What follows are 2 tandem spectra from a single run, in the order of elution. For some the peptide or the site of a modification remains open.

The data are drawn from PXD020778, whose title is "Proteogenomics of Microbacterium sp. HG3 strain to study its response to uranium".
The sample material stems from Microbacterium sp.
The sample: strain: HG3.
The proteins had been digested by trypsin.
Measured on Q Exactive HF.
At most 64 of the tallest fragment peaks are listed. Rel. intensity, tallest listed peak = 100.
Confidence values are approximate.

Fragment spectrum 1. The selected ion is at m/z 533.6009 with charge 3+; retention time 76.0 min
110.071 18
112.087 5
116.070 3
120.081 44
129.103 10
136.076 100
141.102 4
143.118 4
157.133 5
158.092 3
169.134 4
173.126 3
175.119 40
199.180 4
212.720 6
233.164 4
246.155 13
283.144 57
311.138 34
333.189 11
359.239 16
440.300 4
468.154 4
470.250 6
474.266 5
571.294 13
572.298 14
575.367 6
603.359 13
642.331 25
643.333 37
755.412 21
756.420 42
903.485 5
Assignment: no reliable match

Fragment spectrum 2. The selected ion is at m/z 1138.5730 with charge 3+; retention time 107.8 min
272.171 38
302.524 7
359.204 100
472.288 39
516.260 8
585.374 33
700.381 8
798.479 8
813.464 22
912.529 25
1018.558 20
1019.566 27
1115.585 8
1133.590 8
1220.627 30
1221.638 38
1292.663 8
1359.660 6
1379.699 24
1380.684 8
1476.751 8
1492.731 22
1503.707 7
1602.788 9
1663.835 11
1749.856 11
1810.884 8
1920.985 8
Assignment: not identified
Some peaks fit a peptide that may have been co-isolated: RFPDAILVSDEDGSVFGLNSASDGYNVIISPR (3+, m/z 1137.57): 272.171 y2 | 359.204 y3 | 472.288 y4 | 516.260 b4 | 585.374 y5 | 700.381 b6 | 798.479 y7 | 813.464 b7 | 912.529 b8 | 1133.590 y10 | 1220.627 y11 | 1492.731 y14